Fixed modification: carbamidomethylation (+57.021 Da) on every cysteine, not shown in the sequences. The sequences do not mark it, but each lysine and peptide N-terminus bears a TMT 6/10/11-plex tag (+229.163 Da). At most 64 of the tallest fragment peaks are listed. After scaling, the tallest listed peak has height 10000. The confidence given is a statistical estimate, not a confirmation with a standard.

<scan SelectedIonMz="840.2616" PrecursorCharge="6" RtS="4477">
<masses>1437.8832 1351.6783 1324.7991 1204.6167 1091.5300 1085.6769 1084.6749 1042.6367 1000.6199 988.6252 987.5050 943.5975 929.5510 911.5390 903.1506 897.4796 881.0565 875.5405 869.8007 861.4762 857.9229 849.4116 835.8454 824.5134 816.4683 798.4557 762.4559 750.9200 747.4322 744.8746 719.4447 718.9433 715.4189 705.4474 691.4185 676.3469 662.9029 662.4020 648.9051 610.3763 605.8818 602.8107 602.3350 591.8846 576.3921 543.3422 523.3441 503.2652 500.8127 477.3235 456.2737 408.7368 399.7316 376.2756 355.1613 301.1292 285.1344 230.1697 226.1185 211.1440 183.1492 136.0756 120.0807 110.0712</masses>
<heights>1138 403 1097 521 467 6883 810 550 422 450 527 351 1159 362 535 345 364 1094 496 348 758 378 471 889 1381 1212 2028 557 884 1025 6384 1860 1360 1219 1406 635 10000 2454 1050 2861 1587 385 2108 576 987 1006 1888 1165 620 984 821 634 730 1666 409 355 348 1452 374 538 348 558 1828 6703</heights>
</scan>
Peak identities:
y1 +K	376.2756
y2 +F	523.3441
y3 +S	610.3763
y4 +H	747.4322
y5 +N	861.4762
y7 +DD	1091.5300
y8 +L	1204.6167
y8++	602.8107
y9 +F	1351.6783
y9++	676.3469
y10++ +H	744.8746
y12++ +PE	857.9229
b3 +GTD	503.2652
b4 +V	602.3350
b5 +I	715.4189
b6 +T	816.4683
b7 +L	929.5510
b8 +L	1042.6367
b16++	987.5050
b20+++	903.1506
y12-NH3++	849.4116
b6-H2O	798.4557
b7-H2O	911.5390
internal PQE	355.1613
Imm-H	110.0712
Imm-F	120.0807
Imm-Y	136.0756
intact tag	230.1697
Best match: GTDVITLLNTVHYDSDQFKTPQEFNPEHFLDDNHSFK - 99%
Molecular formula: C219[13C]12H342N53[15N]3O70; Matched intensity: 39%; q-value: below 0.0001; From protein: Cytochrome P450 2F2 (Cyp2f2, P33267); Observed mass: 5035.526 Da; Residues whose order the peaks leave open: G1-D3, N9-D16, Q17-T20, P21-N25, P26-E27

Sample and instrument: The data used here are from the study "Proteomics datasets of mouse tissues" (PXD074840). Origin (species): Mus musculus. Recorded for this sample: strain: C57BL/6N; sex: male and female mixed in TMT set. The protease here was trypsin. MS instrument: Orbitrap Exploris 240 | fragmentation: HCD.